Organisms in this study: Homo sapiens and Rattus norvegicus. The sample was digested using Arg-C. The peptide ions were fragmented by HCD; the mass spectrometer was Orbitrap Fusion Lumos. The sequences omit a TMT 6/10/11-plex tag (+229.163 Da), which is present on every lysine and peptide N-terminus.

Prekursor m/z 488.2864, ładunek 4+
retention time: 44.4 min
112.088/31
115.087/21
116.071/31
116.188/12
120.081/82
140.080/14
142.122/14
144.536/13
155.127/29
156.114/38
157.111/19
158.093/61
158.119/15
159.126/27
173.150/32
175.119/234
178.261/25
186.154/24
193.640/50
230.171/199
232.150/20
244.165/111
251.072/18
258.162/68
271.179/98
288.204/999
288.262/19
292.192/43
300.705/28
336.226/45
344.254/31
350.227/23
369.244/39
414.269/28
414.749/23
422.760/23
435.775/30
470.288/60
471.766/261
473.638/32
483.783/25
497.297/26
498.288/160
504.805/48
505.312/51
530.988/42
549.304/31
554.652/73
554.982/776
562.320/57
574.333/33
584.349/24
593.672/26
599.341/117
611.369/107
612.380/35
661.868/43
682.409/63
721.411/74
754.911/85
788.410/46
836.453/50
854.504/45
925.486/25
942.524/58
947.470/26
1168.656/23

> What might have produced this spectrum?
REIAQDFKTDLR
Match confidence: 99%

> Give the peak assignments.
| m/z | ion |
|---|---|
| 112.088 | imm. R-NH3 |
| 120.081 | imm. F |
| 158.093 | y1-NH3 |
| 175.119 | y1 |
| 193.640 | b1 2+ |
| 230.171 | tag ion |
| 258.162 | b2 2+ |
| 271.179 | y2-NH3 |
| 288.204 | y2 |
| 350.227 | b4 2+ |
| 422.760 | y5-NH3 2+ |
| 471.766 | b6 2+ |
| 483.783 | precursor-H2O 4+ |
| 498.288 | b2-NH3 |
| 504.805 | y6 2+ |
| 554.982 | b10 3+ |
| 562.320 | y7 2+ |
| 611.369 | b3-NH3 |
| 661.868 | y9 2+ |
| 682.409 | b4-NH3 |
| 721.411 | int(DFKT) |
| 942.524 | b6 |

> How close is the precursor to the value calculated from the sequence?
theoretical_mz=488.2848; error=+3.3 ppm.

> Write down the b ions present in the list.
b1, b2, b4, b6 and b10.

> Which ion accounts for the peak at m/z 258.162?
The peak at m/z 258.162 is b2 2+: the first 2 residues (RE), charge 2+.

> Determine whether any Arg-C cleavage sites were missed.
No cut occurred after R1, so the count is 1.